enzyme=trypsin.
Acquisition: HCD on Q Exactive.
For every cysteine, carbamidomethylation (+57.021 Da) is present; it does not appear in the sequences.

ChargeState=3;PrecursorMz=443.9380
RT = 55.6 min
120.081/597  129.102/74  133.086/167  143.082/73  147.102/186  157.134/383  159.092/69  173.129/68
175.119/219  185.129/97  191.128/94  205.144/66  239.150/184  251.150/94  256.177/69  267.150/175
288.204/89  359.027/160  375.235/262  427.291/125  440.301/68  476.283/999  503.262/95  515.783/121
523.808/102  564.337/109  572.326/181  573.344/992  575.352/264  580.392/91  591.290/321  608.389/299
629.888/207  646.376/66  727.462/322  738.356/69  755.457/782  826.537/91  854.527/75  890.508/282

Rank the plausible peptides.
ALVRPAFVTSLR
Confidence in the match: almost certain

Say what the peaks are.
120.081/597[imm F]  129.102/74[?]  133.086/167[?]  143.082/73[?]  147.102/186[?]  157.134/383[a2]  159.092/69[?]  173.129/68[?]
175.119/219[y1]  185.129/97[b2]  191.128/94[?]  205.144/66[?]  239.150/184[?]  251.150/94[?]  256.177/69[VR internal]  267.150/175[?]
288.204/89[y2]  359.027/160[?]  375.235/262[y3]  427.291/125[?]  440.301/68[b4]  476.283/999[y4]  503.262/95[?]  515.783/121[?]
523.808/102[y9++]  564.337/109[y10-H2O++]  572.326/181[?]  573.344/992[y10++]  575.352/264[y5]  580.392/91[a6]  591.290/321[?]  608.389/299[b6]
629.888/207[y11++]  646.376/66[?]  727.462/322[a7]  738.356/69[?]  755.457/782[b7]  826.537/91[a8]  854.527/75[b8]  890.508/282[y8]

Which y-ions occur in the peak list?
y1, y2, y3, y4, y5, y8, y9, y10 and y11.

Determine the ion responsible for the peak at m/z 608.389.
m/z 608.389, ion b6, the first 6 residues (ALVRPA), charge 1+.